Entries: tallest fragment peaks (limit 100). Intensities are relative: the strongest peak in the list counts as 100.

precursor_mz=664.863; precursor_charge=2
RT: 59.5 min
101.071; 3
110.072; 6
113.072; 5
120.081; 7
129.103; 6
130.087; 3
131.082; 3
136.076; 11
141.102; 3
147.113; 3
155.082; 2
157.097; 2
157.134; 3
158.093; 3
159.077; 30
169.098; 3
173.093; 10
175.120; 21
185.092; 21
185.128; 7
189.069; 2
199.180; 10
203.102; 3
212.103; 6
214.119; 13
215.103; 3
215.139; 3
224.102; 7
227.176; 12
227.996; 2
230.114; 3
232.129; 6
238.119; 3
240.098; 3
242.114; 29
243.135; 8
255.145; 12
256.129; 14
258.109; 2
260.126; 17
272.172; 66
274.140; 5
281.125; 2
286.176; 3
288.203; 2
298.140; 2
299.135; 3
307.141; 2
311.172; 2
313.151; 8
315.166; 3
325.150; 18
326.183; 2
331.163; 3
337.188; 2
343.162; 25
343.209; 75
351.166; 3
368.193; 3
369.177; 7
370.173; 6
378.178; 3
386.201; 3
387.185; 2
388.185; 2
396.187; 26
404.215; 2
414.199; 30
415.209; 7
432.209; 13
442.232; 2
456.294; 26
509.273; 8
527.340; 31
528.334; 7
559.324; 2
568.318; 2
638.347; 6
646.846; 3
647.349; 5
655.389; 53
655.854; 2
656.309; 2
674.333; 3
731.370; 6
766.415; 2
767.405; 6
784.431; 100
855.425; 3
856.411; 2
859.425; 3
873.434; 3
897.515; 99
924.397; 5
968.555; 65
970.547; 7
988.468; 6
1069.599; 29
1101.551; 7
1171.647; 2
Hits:
1) TGTTALEQALAPR [very high]
Mods: none; Chemical formula: C56H97N17O20; Calculated mass: 1327.7096 Da; Intensity explained: 73%; Backbone bonds with an ion: 10 of 12; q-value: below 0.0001; Protein: Gamma-glutamyl kinase (Pden_3871, A1B8U3); Species: Paracoccus denitrificans; Order not shown by the fragments: T1-G2, Q8-A9
Assigned peaks:
* 784.43 = y7
* 897.52 = y8
* 343.21 = y3
* 272.17 = y2
* 968.56 = y9
* 655.39 = y6
* 414.20 = b5-H2O
* 159.08 = b2
* 1069.60 = y10
* 242.11 = b3-H2O
* 456.29 = y4
* 343.16 = b4-H2O
* 175.12 = y1
* 185.09 = TT-H2O internal
* 260.13 = b3
* 256.13 = TTA-H2O internal
* 432.21 = b5
* 255.15 = y2-NH3
* 173.09 = TA internal
* 243.14 = LE internal
* 185.13 = AL internal
* 232.13 = a3
* 767.41 = y7-NH3
* 274.14 = TTA internal
* 131.08 = a2
* 157.13 = AL-CO internal
* 855.43 = b9-H2O
* 240.10 = EQ-H2O internal
* 331.16 = GTTA internal
* 674.33 = b7
* 230.11 = EQ-CO internal
* 101.07 = immonium Q
* 215.14 = LE-CO internal
* 286.18 = TAL internal
* 169.10 = AP internal
* 873.43 = b9
* 141.10 = AP-CO internal
* 203.10 = TT internal
* 158.09 = y1-NH3
* 442.23 = ALEQ internal
* 326.18 = y3-NH3
* 258.11 = EQ internal
* 655.85 = precursor-H2O^2+
* 766.42 = y7-H2O
* 856.41 = b9-NH3
* 155.08 = TA-H2O internal
* 404.22 = a5
Apparently also in the isolation window: LLLEQGDVDVAR [z=2] - b2 227.18, y5 559.32, y7 731.37, y8 859.43, y9 988.47, y10 1101.55

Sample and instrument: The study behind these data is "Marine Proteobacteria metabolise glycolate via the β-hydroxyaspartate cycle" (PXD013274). Species: Paracoccus denitrificans PD1222. The sample: strain: PD1222; material: cells; time: mid-exponential phase; extract: SDS lysate, tryptic peptides (SP3). Cleaved with trypsin. Tandem mass spectra were obtained on Q Exactive.